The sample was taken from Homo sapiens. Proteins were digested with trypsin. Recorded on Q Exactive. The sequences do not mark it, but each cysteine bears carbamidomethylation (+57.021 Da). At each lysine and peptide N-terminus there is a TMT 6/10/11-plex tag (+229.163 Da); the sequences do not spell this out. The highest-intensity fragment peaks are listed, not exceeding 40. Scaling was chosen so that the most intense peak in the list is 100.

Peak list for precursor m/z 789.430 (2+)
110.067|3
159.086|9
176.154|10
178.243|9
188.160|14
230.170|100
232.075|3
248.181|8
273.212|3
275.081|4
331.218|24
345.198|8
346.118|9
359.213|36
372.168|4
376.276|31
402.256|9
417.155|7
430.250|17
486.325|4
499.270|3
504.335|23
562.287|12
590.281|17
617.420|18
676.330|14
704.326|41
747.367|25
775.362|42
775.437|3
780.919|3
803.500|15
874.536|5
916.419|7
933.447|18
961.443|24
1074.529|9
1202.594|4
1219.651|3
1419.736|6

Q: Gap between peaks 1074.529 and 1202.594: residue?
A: Delta = 128.065; match: glutamine (Q) (residue mass 128.059).

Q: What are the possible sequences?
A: {"EACNAWLQK": "99%"}

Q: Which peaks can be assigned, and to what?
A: y1 at 376.276; y2 at 504.335; y3 at 617.420; y4 at 803.500; y4^2+ at 402.256; y5 at 874.536; y8 at 1219.651; b1 at 359.213; b2 at 430.250; b3 at 590.281; b4 at 704.326; b5 at 775.362; b6 at 961.443; b7 at 1074.529; b8 at 1202.594; y2-18 at 486.325; a1 at 331.218; a3 at 562.287; a4 at 676.330; a5 at 747.367; a6 at 933.447; parent-17^2+ at 780.919; internal AC at 232.075; internal CN at 275.081; internal ACN at 346.118; internal NAW at 372.168; internal ACNA at 417.155; internal AWLQ at 499.270; tag ion at 230.170

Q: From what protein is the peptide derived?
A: Complement C1r subcomponent-like protein (C1RL, Q9NZP8), residues 400 to 408.